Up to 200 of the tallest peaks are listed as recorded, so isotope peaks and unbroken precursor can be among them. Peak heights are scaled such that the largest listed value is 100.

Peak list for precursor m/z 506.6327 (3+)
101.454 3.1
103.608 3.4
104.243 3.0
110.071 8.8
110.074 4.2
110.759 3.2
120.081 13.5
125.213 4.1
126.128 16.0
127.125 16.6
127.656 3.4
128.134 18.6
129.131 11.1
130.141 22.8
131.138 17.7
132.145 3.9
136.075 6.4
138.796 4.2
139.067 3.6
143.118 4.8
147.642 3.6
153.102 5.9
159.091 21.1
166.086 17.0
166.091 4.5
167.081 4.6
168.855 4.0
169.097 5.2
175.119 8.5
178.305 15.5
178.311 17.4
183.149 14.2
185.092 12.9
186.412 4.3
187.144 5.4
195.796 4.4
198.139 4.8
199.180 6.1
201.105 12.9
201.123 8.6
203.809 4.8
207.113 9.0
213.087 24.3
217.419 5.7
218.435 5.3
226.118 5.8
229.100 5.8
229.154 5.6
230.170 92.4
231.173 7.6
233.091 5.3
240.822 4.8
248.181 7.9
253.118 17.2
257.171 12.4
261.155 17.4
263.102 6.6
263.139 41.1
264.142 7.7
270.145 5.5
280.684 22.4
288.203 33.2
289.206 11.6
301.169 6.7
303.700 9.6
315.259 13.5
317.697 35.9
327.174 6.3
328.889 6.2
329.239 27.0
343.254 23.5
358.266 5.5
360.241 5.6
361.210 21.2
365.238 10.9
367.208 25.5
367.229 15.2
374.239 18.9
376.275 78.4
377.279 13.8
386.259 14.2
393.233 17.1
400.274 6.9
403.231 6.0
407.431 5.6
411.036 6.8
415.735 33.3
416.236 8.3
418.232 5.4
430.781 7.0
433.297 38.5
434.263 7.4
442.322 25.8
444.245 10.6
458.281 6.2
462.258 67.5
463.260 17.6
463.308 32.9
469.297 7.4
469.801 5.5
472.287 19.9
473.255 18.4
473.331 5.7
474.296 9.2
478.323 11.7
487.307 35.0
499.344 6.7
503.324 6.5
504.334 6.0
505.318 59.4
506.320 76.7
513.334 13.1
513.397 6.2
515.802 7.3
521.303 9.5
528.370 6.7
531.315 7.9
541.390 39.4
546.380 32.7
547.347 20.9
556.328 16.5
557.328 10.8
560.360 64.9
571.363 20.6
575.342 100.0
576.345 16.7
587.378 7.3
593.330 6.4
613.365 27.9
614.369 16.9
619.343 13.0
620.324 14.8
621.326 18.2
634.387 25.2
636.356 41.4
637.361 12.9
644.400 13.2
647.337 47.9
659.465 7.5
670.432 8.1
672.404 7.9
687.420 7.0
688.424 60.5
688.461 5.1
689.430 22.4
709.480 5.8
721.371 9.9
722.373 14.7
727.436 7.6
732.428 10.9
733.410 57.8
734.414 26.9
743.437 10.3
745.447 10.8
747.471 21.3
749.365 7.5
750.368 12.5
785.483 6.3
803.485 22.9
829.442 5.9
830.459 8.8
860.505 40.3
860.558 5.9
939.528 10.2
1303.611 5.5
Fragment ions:
y1	376.28
y3	636.36
y4	733.41
y4++	367.21
y5	830.46
y5++	415.74
b1	361.21
b2	462.26
b3	575.34
b4	688.42
b5	785.48
y1-H2O	358.27
y2-H2O	487.31
b2-H2O	444.25
a2	434.26
a3	547.35
tag ion	230.17
reporter	126.13
reporter	127.13
reporter	128.13
reporter	129.13
reporter	130.14
reporter	131.14
tag ion iso1	231.17
y1 iso1	377.28
y5++ iso1	416.24
b2 iso1	463.26
b3 iso1	576.35
y3 iso1	637.36
b4 iso1	689.43
y4 iso1	734.41
Putative peptide: (+229.16)-MTILPPMEK(+229.16)
Est. probability: 99%
Mods: a TMT 6/10/11-plex tag on the N-terminus and a TMT 6/10/11-plex tag on K9 | Molecular formula: C63[13C]8H122N12[15N]2O17S2 | Calculated monoisotopic mass: 1516.8763 Da | Precursor error: -0.0 ppm | Explained intensity: 34% | Bonds covered: 7 of 8 | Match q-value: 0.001 | Protein: Alanine aminotransferase 1 (Gpt, Q8QZR5) | Neutral mass: 1516.876 Da

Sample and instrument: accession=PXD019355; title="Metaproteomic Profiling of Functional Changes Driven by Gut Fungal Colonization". Sample from Mus musculus. Recorded for this sample: material: jejunal tissue. Proteins were subjected to digestion with trypsin. Tandem mass spectra were obtained on Orbitrap Fusion Lumos by means of HCD fragmentation.